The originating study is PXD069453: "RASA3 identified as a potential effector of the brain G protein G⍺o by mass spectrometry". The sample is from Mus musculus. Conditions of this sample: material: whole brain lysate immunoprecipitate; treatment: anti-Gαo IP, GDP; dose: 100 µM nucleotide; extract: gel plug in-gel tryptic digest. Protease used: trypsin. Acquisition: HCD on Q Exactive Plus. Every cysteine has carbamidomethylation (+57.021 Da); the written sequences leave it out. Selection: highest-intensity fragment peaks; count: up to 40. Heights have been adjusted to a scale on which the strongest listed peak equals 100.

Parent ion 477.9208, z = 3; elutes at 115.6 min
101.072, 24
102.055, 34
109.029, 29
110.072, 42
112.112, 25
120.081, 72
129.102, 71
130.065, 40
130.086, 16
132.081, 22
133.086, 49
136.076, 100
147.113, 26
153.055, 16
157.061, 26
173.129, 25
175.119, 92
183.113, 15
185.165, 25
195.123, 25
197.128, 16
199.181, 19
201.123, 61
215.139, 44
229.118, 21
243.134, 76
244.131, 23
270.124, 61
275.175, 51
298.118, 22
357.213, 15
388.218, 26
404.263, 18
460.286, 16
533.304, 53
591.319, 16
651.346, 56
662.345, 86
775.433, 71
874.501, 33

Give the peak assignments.
175.119 y1 +R
404.263 y3 +TK
533.304 y4 +E
662.345 y5 +E
775.433 y6 +L
388.218 y6^2
874.501 y7 +V
298.118 b2-H2O
102.055 a1

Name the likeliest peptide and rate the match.
EWLEVLEETKR, confident, 99%

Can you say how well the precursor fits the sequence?
From the calculated m/z, 477.9208, an error of 0.0 ppm follows.

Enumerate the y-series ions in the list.
y1, y3, y4, y5, y6 and y7.

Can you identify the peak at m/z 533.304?
m/z 533.304 = y4; the last 4 residues (ETKR), charge 1+.

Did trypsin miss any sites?
Cleavage did not occur after K10; the total is 1.